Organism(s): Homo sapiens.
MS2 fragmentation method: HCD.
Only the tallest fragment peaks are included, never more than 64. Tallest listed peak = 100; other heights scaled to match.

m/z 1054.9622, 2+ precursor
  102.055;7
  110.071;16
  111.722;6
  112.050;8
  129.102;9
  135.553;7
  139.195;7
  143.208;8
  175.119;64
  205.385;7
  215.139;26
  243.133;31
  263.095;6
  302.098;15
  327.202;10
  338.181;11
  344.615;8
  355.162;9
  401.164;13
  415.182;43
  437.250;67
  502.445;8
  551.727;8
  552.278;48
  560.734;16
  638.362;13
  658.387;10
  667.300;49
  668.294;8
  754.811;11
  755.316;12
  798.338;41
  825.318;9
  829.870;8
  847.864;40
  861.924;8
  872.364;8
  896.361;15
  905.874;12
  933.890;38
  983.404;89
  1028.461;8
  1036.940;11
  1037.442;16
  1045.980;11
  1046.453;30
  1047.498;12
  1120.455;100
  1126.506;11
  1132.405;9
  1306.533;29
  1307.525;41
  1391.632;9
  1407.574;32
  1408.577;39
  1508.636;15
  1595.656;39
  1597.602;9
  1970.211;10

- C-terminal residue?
  Arginine (R).

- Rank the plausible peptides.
  LEGDVSTTWHSNDDDVYR
Posterior probability: 99%
Runners-up: none

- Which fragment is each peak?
  y9 1120.46, y8 983.40, y3 437.25, y1 175.12, y5 667.30, y4 552.28, b4 415.18, y13++ 798.34, y14++ 847.86, y11 isotope 1408.58, y13 1595.66, y16++ 933.89, y11 1407.57, b2 243.13, parent-NH3++ 1046.45, y10 1306.53, a2 215.14, immonium H 110.07, y9++ 560.73, y7 896.36, int EGD 302.10, y12 1508.64, int EGDV 401.16, y12++ isotope 755.32, b10 1126.51, y2 338.18, y12++ 754.81, y9-H2O++ 551.73, immonium E 102.06

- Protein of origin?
  Eukaryotic translation initiation factor 4B (EIF4B, P23588), residues 47 to 64.